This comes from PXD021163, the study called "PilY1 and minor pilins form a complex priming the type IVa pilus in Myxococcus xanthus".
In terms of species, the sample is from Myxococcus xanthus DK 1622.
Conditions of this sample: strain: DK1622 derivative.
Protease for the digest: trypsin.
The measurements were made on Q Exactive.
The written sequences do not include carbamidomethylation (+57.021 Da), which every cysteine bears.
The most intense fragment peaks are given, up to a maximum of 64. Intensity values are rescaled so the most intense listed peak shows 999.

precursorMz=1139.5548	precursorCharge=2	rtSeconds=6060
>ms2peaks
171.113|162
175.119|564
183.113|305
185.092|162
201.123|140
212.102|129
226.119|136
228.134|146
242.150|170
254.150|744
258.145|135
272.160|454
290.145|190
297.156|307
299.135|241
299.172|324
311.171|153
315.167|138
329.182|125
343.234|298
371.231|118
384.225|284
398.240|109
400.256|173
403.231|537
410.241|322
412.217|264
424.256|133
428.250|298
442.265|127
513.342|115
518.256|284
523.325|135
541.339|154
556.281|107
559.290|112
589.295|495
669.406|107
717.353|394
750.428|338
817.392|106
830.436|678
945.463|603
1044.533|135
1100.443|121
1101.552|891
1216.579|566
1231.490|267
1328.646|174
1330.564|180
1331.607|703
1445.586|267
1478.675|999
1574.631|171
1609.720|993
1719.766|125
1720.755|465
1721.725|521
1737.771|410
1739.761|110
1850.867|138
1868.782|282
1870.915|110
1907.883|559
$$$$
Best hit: LSAVGLQMFDDGVDLQADLDR
Reliability: 99%
PTMs: none
Molecular formula: C97H156N26O35S
Calculated mass: 2277.0947 Da
Mass error: +0.1 ppm
Intensity explained: 74%
Backbone bonds with an ion: 19 of 20
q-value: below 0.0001
From protein: Uncharacterized protein (MXAN_4289, Q1D4F9)
Residues: 190-210
Precursor neutral mass: 2277.095 Da
Identified fragments: {"AV internal": 171.113, "y1": 175.119, "b2-H2O": 183.113, "b2": 201.123, "AVG internal": 228.134, "LQ internal": 242.150, "b3-H2O": 254.150, "SAV internal": 258.145, "b3": 272.160, "y2": 290.145, "GLQ internal": 299.172, "SAVG internal": 315.167, "a4": 343.234, "b4": 371.231, "VGLQ internal": 398.240, "a5": 400.256, "y3": 403.231, "b5-H2O": 410.241, "b5": 428.250, "a6": 513.342, "y4": 518.256, "b6-H2O": 523.325, "b6": 541.339, "y5": 589.295, "y6": 717.353, "y7": 830.436, "y8": 945.463, "y9": 1044.533, "y10": 1101.552, "y11": 1216.579, "y12": 1331.607, "y13": 1478.675, "y14": 1609.720, "y15-H2O": 1719.766, "y15-NH3": 1720.755, "y15": 1737.771, "y16": 1850.867, "y17": 1907.883}
Probably co-isolated: SPNIFFEDVMAQDDDFFDK (2+, m/z 1140.49): b2 185.092, b3 299.135, b4 412.217, b5 559.290, y10 1231.490, y11 1330.564, y12 1445.586, y13 1574.631